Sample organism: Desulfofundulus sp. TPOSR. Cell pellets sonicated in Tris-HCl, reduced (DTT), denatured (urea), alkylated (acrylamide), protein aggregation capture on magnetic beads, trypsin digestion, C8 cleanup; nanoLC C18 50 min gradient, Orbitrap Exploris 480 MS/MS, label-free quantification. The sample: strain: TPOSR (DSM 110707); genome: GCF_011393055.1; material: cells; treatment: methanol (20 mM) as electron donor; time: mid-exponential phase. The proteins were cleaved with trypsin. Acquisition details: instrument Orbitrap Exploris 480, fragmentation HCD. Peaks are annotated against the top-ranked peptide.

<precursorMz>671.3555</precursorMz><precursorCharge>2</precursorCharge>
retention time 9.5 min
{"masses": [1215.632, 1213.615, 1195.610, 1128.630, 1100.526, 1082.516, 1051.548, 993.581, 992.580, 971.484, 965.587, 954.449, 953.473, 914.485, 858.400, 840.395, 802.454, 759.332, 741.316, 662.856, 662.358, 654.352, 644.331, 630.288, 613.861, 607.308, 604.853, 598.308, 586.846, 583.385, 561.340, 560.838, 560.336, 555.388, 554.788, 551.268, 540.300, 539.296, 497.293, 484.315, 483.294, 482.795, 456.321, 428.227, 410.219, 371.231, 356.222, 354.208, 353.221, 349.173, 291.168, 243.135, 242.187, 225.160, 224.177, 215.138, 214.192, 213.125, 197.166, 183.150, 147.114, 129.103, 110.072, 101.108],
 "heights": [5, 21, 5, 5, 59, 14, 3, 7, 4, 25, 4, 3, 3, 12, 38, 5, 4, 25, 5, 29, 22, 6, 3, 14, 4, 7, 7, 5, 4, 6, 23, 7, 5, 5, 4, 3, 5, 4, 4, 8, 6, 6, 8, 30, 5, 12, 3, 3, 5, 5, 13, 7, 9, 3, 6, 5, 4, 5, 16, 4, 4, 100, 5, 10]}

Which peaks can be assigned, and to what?
147.114 y1
291.168 y3
428.227 y4
630.288 y6
759.332 y7
858.400 y8
971.484 y9
1100.526 y10
1213.615 y11
607.308 y11++
242.187 b2
371.231 b3
484.315 b4
583.385 b5
914.485 b8
1051.548 b9
554.788 b10++
1195.610 b11
598.308 b11++
129.103 y1-H2O
410.219 y4-H2O
741.316 y7-H2O
840.395 y8-H2O
953.473 y9-H2O
954.449 y9-NH3
1082.516 y10-H2O
224.177 b2-H2O
225.160 b2-NH3
353.221 b3-H2O
354.208 b3-NH3
101.108 a1
214.192 a2
456.321 a4
555.388 a5
662.358 prec-H2O++
215.138 int IE-CO
243.135 int IE
356.222 int IEI
110.072 immonium H
662.856 prec-H2O++ isotope

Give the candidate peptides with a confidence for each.
KIEIVESDHGSK [99%]

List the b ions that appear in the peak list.
b2, b3, b4, b5, b8, b9, b10 and b11.

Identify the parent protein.
Branched-chain amino acid transport system substrate-binding protein (SAMN02745219_00112, A0A1M6ADM6, Desulfofundulus thermosubterraneus), residues 85 to 96.